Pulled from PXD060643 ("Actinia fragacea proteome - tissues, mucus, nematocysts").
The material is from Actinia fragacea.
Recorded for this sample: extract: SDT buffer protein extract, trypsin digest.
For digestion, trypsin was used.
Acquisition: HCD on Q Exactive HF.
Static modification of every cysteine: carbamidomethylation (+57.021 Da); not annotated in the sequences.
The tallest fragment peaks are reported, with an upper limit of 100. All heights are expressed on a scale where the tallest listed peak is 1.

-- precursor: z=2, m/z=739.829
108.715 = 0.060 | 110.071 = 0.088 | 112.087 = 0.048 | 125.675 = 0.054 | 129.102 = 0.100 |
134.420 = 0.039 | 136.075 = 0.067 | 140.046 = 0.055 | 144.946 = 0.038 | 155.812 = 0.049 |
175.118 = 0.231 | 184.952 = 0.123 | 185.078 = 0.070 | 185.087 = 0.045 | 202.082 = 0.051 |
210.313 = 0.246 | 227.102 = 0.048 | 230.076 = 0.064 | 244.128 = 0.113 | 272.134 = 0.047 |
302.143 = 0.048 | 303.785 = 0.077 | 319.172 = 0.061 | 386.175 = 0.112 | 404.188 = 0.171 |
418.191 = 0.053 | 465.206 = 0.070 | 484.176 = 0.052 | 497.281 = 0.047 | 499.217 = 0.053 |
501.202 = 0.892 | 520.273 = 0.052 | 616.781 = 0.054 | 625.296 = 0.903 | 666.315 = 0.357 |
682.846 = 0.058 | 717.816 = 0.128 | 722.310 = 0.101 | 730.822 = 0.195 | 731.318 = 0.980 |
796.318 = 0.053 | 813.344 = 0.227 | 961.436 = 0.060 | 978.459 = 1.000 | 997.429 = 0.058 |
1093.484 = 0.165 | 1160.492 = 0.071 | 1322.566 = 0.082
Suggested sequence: NDRDPTNPSYSGR, probability 0.99
PTMs: none | Chemical formula: C59H91N21O24 | Calculated monoisotopic mass: 1477.6546 Da | Share of listed intensity explained: 76% | Protein: Uncharacterized protein LOC116288607 (LOC116288607, A0A6P8HF99) | Residues: 186-198 | Order not shown by the fragments: N1-D2, P5-N7, P8-S9, S11-G12
Ions assigned:
| m/z | ion |
|---|---|
| 978.459 | y(9) |
| 731.318 | prec-NH3++ |
| 625.296 | y(11)++ |
| 501.202 | b(4) |
| 666.315 | y(6) |
| 175.118 | y(1) |
| 813.344 | b(7) |
| 730.822 | prec-H2O++ |
| 1093.484 | y(10) |
| 386.175 | b(3) |
| 1160.492 | b(10) |
| 465.206 | y(4)-NH3 |
| 136.075 | Y immonium |
| 230.076 | b(2) |
| 319.172 | y(3) |
| 961.436 | y(9)-NH3 |
| 997.429 | b(9) |
| 616.781 | y(11)-NH3++ |
| 499.217 | b(9)++ |
| 796.318 | b(7)-NH3 |
| 484.176 | b(4)-NH3 |
| 202.082 | a(2) |
| 302.143 | y(3)-NH3 |
| 112.087 | R-NH3 immonium |
| 272.134 | DR internal |